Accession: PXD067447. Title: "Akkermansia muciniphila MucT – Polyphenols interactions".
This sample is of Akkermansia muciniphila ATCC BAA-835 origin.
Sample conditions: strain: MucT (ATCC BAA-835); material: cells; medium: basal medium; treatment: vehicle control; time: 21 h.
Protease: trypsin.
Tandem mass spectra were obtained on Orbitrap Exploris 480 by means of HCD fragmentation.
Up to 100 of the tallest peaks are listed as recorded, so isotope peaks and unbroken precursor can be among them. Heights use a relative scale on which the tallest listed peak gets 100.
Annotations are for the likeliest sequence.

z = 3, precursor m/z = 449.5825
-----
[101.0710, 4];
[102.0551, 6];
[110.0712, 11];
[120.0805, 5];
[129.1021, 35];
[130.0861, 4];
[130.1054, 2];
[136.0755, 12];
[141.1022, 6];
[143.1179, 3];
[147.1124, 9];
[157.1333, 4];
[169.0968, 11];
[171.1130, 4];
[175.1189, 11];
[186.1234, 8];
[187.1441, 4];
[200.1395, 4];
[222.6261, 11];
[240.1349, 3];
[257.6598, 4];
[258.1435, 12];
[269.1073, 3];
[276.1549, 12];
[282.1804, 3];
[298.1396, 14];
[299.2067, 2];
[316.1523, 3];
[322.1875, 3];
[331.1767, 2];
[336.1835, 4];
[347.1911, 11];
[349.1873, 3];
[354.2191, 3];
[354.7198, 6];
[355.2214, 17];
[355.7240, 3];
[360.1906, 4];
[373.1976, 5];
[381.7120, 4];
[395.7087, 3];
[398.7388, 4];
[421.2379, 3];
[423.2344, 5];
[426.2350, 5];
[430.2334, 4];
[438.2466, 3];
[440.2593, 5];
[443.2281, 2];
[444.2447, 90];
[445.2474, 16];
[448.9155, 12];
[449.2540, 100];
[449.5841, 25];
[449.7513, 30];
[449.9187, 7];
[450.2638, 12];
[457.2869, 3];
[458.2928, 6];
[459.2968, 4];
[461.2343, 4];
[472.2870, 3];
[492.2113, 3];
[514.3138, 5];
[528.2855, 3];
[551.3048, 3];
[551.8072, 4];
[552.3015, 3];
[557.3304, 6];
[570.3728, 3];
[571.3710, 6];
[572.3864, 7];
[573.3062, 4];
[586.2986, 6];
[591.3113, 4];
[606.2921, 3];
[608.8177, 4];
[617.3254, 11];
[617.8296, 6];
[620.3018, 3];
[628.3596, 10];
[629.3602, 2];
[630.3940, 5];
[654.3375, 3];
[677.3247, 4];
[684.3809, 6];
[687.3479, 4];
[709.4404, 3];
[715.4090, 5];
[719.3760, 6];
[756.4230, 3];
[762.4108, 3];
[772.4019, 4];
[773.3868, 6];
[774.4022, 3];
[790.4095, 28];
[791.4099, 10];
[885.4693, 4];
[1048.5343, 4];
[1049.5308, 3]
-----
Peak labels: 147.1124 y1, 276.1549 y2, 347.1911 y3, 444.2447 y4, 222.6261 y4++, 557.3304 y5, 628.3596 y6, 756.4230 y7, 885.4693 y8, 1048.5343 y9, 617.3254 y11++, 171.1130 b2, 299.2067 b3, 591.3113 b5, 719.3760 b6, 360.1906 b6++, 790.4095 b7, 395.7087 b7++, 129.1021 y1-H2O, 130.0861 y1-NH3, 258.1435 y2-H2O, 426.2350 y4-H2O, 608.8177 y11-NH3++, 282.1804 b3-NH3, 141.1022 b3-H2O++, 573.3062 b5-H2O, 772.4019 b7-H2O, 773.3868 b7-NH3, 143.1179 a2, 762.4108 a7, 449.5841 p+++, 169.0968 internal PA, 186.1234 internal GK, 298.1396 internal PAE, 349.1873 internal GKY, 492.2113 internal YEQA, 101.0710 imm. Q, 102.0551 imm. E, 136.0755 imm. Y, 130.1054 y1-H2O isotope, 445.2474 y4 isotope, 449.9187 p+++ isotope, 617.8296 y11++ isotope, 629.3602 y6 isotope, 791.4099 b7 isotope, 1049.5308 y9 isotope
Best match: LGKYEQAIPAEK
Match confidence: 99%
Molecular formula: C61H99N15O19
Monoisotopic mass: 1345.7242 Da
Share of listed intensity explained: 54%
From protein: Phosphoglucomutase/phosphomannomutase alpha/beta/alpha domain I (Amuc_0155, B2ULV5)
Position in protein: 437-448
Order taken from the database: none